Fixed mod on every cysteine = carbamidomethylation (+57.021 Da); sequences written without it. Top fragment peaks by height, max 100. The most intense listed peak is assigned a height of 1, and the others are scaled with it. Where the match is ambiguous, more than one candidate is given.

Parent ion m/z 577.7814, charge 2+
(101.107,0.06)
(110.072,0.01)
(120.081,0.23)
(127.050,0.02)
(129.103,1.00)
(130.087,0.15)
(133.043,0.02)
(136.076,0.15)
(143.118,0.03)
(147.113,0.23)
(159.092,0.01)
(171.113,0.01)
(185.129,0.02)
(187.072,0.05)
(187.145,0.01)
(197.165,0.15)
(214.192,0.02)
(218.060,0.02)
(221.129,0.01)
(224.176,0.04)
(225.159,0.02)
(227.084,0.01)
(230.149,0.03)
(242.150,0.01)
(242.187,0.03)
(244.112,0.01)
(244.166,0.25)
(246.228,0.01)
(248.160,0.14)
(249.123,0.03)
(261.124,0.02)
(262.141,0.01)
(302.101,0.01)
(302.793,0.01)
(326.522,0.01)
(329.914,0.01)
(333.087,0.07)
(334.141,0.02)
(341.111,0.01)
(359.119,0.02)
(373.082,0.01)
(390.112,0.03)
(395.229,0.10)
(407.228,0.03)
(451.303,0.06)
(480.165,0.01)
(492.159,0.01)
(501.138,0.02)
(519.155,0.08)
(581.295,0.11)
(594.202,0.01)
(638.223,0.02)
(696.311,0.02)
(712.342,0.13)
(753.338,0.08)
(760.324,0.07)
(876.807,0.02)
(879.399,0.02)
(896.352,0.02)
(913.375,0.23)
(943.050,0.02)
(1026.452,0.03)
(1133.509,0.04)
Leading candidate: KICGDGEFTK (secure)
Modifications: only the fixed ones
Elemental formula: C49H79N13O17S
Calculated monoisotopic mass: 1153.5438 Da
Precursor mass error: +3.9 ppm
Cleavages seen: 8 of 9
Measured neutral mass: 1153.548 Da
Order not shown by the fragments: G6-E7
Ion assignments:
101.107: a1
120.081: Imm-F
129.103: y1-H2O
130.087: y1-NH3
133.043: Imm-C(cam)
147.113: y1
214.192: a2
224.176: b2-H2O
225.159: b2-NH3
230.149: y2-H2O
242.187: b2
248.160: y2
302.101: internal DGE
333.087: internal CGD
334.141: internal GEF
359.119: internal GDGE
395.229: y3
581.295: y5
696.311: y6
753.338: y7
760.324: b7
896.352: y8-NH3
913.375: y8
1026.452: y9

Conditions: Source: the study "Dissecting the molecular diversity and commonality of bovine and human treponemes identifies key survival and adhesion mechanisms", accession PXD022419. Sample conditions: material: cell pellet. Proteolytic enzyme: trypsin. The peptides were measured on Q Exactive.